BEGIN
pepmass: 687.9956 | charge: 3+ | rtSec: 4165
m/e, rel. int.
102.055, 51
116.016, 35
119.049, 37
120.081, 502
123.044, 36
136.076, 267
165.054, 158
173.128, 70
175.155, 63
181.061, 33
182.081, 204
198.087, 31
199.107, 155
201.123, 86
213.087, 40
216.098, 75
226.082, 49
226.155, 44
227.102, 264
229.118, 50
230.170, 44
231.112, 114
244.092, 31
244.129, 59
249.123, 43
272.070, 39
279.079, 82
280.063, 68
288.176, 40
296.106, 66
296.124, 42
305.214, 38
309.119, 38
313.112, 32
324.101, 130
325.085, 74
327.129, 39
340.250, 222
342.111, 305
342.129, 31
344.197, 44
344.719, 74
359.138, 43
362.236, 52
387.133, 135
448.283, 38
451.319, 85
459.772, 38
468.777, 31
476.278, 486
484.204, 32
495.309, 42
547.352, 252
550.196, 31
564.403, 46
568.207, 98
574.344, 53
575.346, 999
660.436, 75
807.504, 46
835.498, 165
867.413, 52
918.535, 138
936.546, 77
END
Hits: {"[TMTpro]-GNVLFTVENTDPEC[Carbamidomethyl]Y": "almost certain, 99%"}
Modified residues: a TMTpro tag on the N-terminus and carbamidomethylation on C14 | Theoretical neutral mass: 2060.9686 Da | Error: -1.7 ppm | Backbone bonds with an ion: 8 of 14 | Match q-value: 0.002 | Source protein: Nicotinamide phosphoribosyltransferase (NAMPT, P43490) | Residues: 128-142 | Observed mass: 2060.965 Da | Specificity: one end was not made by the enzyme | Residues the ladder does not order: L4-F5, V7-D11, P12-E13
Fragment matches: 102.055 [immonium E] | 120.081 [immonium F] | 136.076 [immonium Y] | 173.128 [TV-CO internal] | 182.081 [y(1)] | 198.087 [NT-H2O internal] | 199.107 [PE-CO internal] | 201.123 [TV internal] | 213.087 [DP internal] | 216.098 [NT internal] | 226.082 [EN-H2O internal] | 227.102 [PE internal] | 229.118 [VE internal] | 231.112 [FT-H2O internal] | 244.092 [EN internal] | 249.123 [FT internal] | 305.214 [whole tag] | 324.101 [y(2)-H2O] | 342.111 [y(2)] | 342.129 [DPE internal] | 362.236 [b(1)] | 387.133 [PEC[Carbamidomethyl] internal] | 448.283 [a(2)] | 476.278 [b(2)] | 547.352 [a(3)] | 550.196 [y(4)-H2O] | 568.207 [y(4)] | 575.346 [b(3)] | 807.504 [a(5)] | 835.498 [b(5)] | 918.535 [b(6)-H2O] | 936.546 [b(6)]

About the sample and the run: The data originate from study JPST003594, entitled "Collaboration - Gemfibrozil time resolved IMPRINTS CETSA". This sample is of Homo sapiens origin. Recorded for this sample: strain: PC3; fraction: 7. Digestion protease: trypsin. How were the spectra acquired? On Q Exactive, using HCD.